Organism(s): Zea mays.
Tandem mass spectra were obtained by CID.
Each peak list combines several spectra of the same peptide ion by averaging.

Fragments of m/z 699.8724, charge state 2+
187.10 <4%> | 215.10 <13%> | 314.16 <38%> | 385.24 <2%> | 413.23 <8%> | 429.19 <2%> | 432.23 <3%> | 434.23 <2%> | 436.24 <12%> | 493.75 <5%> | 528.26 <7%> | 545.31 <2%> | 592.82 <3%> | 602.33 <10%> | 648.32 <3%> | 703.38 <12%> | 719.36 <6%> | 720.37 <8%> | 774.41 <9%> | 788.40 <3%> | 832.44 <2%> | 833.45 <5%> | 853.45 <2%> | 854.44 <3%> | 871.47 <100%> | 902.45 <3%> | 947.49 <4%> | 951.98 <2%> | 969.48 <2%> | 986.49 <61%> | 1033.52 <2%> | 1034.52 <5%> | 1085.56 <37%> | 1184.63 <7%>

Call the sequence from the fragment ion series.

The precursor ion at m/z 699.8724 carries charge 2+, so its neutral mass is 1397.730 Da.

y ladder (C-terminus first), start = water + proton (19.018):
y ion 432.23: +413.21 = unidentified residues
y ion 545.31: +113.08 = L/I
y ion 602.33: +57.02 = G
y ion 703.38: +101.05 = T
y ion 774.41: +71.03 = A
y ion 871.47: +97.06 = P
y ion 986.49: +115.02 = D
y ion 1085.56: +99.07 = V
y ion 1184.63: +99.07 = V
Step from the last y ion to MH+: 214.11 = a mass that would fit D + V

The b ions, taken from the N-terminus, build up from a proton (1.007):
b2 215.10: +214.09 = a mass that would fit D + V
b3 314.16: +99.06 = V
b4 413.23: +99.07 = V
b5 528.26: +115.03 = D

These singly charged ions give only part of the sequence: [214.09]VVDPATGL[413.21]. Each L may be isoleucine.

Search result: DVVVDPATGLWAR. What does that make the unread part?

Gap 214.09 -> DV (214.095)
Gap 413.21 -> WAR (413.218)
Whole peptide: calculated 1397.730 Da, measured 1397.730.

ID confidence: very strong, 99%
Explained peaks: y8 (871.47); y9 (986.49); b3 (314.16); y10 (1085.56); b2 (215.10); y6 (703.38); y8++ (436.24); y5 (602.33); y7 (774.41); b4 (413.23); b5 (528.26); y11 (1184.63); y9++ (493.75); a2 (187.10); y11++ (592.82); y3 (432.23); y4 (545.31); y8-H2O (853.45); y9-NH3 (969.48); a4 (385.24)